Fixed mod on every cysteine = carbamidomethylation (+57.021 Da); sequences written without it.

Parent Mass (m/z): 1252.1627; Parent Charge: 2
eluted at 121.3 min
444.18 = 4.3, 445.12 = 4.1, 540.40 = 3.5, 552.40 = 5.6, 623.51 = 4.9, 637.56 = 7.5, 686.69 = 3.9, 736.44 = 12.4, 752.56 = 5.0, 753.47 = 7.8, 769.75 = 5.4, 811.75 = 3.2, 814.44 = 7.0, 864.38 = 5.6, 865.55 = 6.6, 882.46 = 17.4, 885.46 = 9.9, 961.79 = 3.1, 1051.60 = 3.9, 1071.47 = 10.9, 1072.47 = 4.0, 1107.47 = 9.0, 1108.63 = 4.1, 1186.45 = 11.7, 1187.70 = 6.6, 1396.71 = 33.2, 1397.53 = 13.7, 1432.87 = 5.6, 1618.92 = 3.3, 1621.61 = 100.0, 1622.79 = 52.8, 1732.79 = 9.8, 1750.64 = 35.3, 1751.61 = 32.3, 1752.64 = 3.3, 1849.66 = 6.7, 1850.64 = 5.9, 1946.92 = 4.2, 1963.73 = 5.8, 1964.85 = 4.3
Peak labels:
y4+ 444.18
y7+ +QEL 814.44
y8+ +A 885.46
y10+ +GE 1071.47
y11+ +D 1186.45
y13+ +PL 1396.71
y15+ +PQ 1621.61
y16+ +E 1750.64
y17+ +V 1849.66
y18+ +N 1963.73
b5+ 540.40
b7+ +NV 753.47
b8+ +E 882.46
b10+ +PQ 1107.47
b13+ +PLD 1432.87
b15+ +GE 1618.92
y16-H2O+ 1732.79
b7-NH3+ 736.44
b8-H2O+ 864.38
b8-NH3+ 865.55
y10+ 13C 1072.47
b10+ 13C 1108.63
y13+ 13C 1397.53
y15+ 13C 1622.79
y16+ 13C 1751.61
y17+ 13C 1850.64
y18+ 13C 1964.85
Possible sequences:
1. IAELLNVEPQPLDGEAQELTPAR: tentative
2. IAELLNVEPQPLDGEAQEITPAR: tentative
Leucine and isoleucine cannot be told apart here.
Observed mass: 2502.311 Da

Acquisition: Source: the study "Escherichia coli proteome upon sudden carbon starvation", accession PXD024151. Sample source (organism): Escherichia coli. Recorded for this sample: material: cells. Cleaved with trypsin. Run on LTQ Orbitrap Elite, fragmented with CID. Fragment masses are of low resolution, good to about 0.5 m/z.